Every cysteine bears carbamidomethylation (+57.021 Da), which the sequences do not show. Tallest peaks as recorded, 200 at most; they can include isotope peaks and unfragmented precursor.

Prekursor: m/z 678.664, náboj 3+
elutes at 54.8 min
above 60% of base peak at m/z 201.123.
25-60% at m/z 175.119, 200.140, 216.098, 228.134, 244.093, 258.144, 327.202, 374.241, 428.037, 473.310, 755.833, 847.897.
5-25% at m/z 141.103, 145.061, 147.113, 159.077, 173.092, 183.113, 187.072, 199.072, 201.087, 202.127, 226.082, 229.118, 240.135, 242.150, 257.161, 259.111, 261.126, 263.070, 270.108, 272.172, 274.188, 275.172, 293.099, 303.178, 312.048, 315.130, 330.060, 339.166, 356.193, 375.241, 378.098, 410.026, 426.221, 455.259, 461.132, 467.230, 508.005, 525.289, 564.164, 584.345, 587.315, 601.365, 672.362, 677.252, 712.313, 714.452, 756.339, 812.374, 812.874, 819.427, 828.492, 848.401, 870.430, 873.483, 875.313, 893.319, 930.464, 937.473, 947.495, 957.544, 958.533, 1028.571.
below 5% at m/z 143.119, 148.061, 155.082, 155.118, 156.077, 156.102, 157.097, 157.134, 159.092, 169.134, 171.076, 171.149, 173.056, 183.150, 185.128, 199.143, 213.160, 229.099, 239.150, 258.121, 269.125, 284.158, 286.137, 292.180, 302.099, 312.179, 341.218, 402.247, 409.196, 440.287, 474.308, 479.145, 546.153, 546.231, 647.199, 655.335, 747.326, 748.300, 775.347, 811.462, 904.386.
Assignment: DLGEDM(ox)DTLAENLQVVQK
Confidence: secure
Runners-up: none
Mods: oxidation on M6
Formula: C84H140N22O34S
Intensity explained: 35%
Backbone bonds with an ion: 12 of 17
Protein match: Soluble cytochrome b562 (cybC, A0A377WSS2)
Position in protein: 24-41
Stretches of unproven order: D1-L2, E4-T8
Labelled peaks: a2 = 201.123; a3 = 258.144; y3 = 374.241; y4 = 473.310; internal QVV = 327.202; b2 = 229.118; y5-NH3 = 584.345; internal AEN = 315.130; y2-H2O = 257.161; y1 = 147.113; b8-H2O = 875.313; y2 = 275.172; y5 = 601.365; y9 = 1028.571; y7 = 828.492; internal NLQ = 356.193; b8 = 893.319; y6 = 714.452; internal DM(ox)D = 378.098; a2 iso1 = 202.127; y8 = 957.544; y3 iso1 = 375.241; internal NLQV = 455.259; y7-NH3 = 811.462; internal LQV = 341.218; internal DM(ox)DT = 479.145; internal GED = 302.099; internal LQVV = 440.287; b3 = 286.137

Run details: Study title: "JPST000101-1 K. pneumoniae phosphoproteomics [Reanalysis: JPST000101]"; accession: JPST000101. The biological material was derived from Klebsiella pneumoniae. Phosphoproteomics of bacteria using a phosphopeptide enrichment protocol designed to identify over 1000 phosphopeptides from a single bacterial sample, used to define serine/threonine phosphorylation motifs. Experimental condition: extract: phosphopeptide enrichment. Digestion was done with trypsin. Mass spectrometer: TripleTOF 5600.